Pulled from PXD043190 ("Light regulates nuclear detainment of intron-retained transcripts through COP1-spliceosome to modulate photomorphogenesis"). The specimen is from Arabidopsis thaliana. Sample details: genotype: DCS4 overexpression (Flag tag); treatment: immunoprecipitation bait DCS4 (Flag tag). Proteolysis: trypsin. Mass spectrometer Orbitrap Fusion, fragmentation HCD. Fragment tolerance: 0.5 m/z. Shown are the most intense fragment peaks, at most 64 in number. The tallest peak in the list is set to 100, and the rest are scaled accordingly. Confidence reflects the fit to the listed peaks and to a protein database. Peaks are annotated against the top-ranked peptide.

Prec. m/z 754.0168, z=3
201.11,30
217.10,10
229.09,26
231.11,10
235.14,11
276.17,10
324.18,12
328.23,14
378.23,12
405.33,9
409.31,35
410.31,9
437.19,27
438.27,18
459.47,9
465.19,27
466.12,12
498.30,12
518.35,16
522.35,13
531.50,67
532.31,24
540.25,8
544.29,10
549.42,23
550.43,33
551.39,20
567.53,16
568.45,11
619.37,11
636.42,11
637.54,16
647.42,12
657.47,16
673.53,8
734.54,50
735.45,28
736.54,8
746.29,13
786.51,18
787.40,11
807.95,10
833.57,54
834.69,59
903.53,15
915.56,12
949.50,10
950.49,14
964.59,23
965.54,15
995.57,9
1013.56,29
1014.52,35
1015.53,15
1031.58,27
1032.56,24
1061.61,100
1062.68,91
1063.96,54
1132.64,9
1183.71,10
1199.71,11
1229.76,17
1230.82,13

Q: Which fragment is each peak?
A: 276.17 y2 +EK | 405.33 y3 +E | 518.35 y4 +L | 647.42 y5 +E | 734.54 y6 +S | 833.57 y7 +V | 964.59 y8 +M | 1061.61 y9 +P | 531.50 y9^2+ | 1132.64 y10 +A | 1229.76 y11 +P | 567.53 b5 | 1031.58 b9 | 1199.71 b11 +PA | 549.42 b5-18 | 550.43 b5-17 | 636.42 b6-18 | 1013.56 b9-18 | 1014.52 b9-17 | 735.45 y6 iso1 | 965.54 y8 iso1 | 1015.53 b9-17 iso1 | 1230.82 y11 iso1

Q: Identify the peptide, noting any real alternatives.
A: QPDLLSM(ox)DDPAPMVSELEEK (99%)